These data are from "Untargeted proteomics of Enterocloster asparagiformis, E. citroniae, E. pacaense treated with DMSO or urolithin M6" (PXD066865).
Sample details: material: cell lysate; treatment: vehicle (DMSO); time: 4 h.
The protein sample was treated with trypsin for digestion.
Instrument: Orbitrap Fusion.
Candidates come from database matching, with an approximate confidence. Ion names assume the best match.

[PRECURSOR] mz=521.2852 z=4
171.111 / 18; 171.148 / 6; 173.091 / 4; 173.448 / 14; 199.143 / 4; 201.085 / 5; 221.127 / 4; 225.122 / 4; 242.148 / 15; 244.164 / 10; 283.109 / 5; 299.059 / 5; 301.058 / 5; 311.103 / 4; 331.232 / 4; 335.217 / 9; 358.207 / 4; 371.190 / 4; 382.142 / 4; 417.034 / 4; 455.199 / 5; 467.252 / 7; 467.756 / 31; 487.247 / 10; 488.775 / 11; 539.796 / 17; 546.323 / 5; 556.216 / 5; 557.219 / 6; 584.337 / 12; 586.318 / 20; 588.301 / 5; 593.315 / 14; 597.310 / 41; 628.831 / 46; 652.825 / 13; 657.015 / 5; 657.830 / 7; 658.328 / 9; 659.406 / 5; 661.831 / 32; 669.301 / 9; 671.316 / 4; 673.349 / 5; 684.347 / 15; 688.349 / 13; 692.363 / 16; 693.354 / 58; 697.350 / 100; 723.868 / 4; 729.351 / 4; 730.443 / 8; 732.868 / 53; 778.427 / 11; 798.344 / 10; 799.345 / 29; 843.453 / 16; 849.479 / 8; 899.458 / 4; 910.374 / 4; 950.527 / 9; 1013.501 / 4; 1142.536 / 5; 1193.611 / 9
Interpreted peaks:
244.164: y2 +PK
358.207: y3 +N
487.247: y4 +E
586.318: y5 +V
593.315: y10++
628.831: y11++ +A
693.354: y12++ +E
657.015: y18+++
584.337: b6
692.363: b13++
684.347: y12-H2O++
371.190: internal GLEA
Peptide matches: {"LKEGVGLEATRNDIVENPK": "99%"}
Mods: none | Elemental formula: C89H152N26O31 | Calculated monoisotopic mass: 2081.1117 Da | Precursor error: +0.0 ppm | Backbone bonds with an ion: 10 of 18 | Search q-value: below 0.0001